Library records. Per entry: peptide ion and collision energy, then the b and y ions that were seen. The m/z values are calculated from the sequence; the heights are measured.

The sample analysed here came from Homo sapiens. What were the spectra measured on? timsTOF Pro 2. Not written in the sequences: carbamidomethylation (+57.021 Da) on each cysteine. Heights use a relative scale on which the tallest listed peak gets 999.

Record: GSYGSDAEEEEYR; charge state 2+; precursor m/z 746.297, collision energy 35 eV
338.182,193 y2
452.178,473 b5
467.225,193 y3
567.205,456 b6
596.267,386 y4
725.310,999 y5
767.284,438 b8
854.353,403 y6
925.390,701 y7
1040.417,421 y8
1184.470,210 y10

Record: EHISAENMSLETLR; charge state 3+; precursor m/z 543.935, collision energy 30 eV
267.109,296 b2
288.203,303 y2
316.192,245 y5²⁺
380.193,390 b3
389.251,562 y3
391.177,325 b7²⁺
425.229,180 y7²⁺
467.225,79 b4
500.214,155 b9²⁺
518.293,999 y4
538.262,224 b5
631.377,891 y5
667.305,325 b6
718.409,639 y6
781.348,361 b7
849.450,155 y7
912.388,245 b8
999.420,94 b9

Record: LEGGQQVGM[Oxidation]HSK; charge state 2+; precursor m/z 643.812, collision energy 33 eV
371.204,999 y3
575.261,962 y5
674.329,906 y6
802.388,426 y7
930.446,629 y8
1044.489,462 y10
1173.532,204 y11

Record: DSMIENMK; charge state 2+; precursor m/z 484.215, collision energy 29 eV
278.153,223 y2
334.107,120 b3
392.196,166 y3
447.191,85 b4
521.239,999 y4
634.323,924 y5
765.363,286 y6
821.317,50 b7
852.395,53 y7

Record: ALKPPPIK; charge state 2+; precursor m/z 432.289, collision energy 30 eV
313.223,999 b3
357.250,238 y3
410.276,676 b4
454.302,533 y4
507.329,105 b5
551.355,742 y5
679.450,390 y6

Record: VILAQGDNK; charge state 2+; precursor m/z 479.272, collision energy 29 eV
213.160,268 b2
261.156,238 y2
326.244,138 b3
376.183,52 y3
433.204,878 y4
561.263,203 y5
632.300,484 y6
745.384,999 y7
858.468,229 y8

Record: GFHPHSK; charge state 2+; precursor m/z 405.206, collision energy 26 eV
234.145,456 y2
342.156,427 b3
371.204,466 y3
468.257,892 y4
576.268,427 b5
605.315,999 y5
663.300,116 b6

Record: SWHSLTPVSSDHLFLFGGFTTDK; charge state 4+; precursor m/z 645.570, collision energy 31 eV
464.235,222 y4
611.294,999 b5
667.810,999 b12²⁺
712.341,533 b6
725.346,488 y7
792.888,977 y14²⁺
797.886,488 b14²⁺
836.404,244 y15²⁺
984.984,666 b18²⁺

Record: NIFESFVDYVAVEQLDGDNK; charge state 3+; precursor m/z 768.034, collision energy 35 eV
375.203,892 b3
376.183,785 y3
433.204,660 y4
504.245,714 b4
548.231,785 y5
591.277,999 b5
661.315,357 y6
738.346,392 b6
789.374,392 y7
918.416,375 y8
952.441,232 b8
1017.485,589 y9
1088.522,946 y10
1214.573,428 b10

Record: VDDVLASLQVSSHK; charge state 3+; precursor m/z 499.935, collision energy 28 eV
330.130,885 b3
371.204,291 y3
429.198,139 b4
458.236,139 y4
535.304,999 y10²⁺
542.282,645 b5
557.304,139 y5
584.838,619 y11²⁺
642.351,619 y12²⁺
685.363,278 y6
700.351,139 b7
798.447,266 y7
885.479,974 y8
956.516,126 y9
1069.600,278 y10

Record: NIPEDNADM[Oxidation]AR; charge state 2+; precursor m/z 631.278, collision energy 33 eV
246.156,566 y2
325.187,500 b3
393.191,833 y3
454.230,233 b4
508.218,488 y4
579.255,866 y5
693.298,522 y6
754.337,122 b7
808.325,855 y7
937.368,999 y8
1034.421,621 y9

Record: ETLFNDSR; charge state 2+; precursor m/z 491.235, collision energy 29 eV
231.098,110 b2
262.151,453 y2
344.182,136 b3
377.178,194 y3
491.221,673 y4
491.250,97 b4
638.289,999 y5
751.373,320 y6
852.421,184 y7

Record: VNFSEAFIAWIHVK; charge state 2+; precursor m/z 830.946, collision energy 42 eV
383.240,717 y3
496.324,282 y4
682.404,256 y5
753.441,282 y6
866.525,307 y7
1013.593,256 y8
1084.630,973 y9
1300.705,999 y11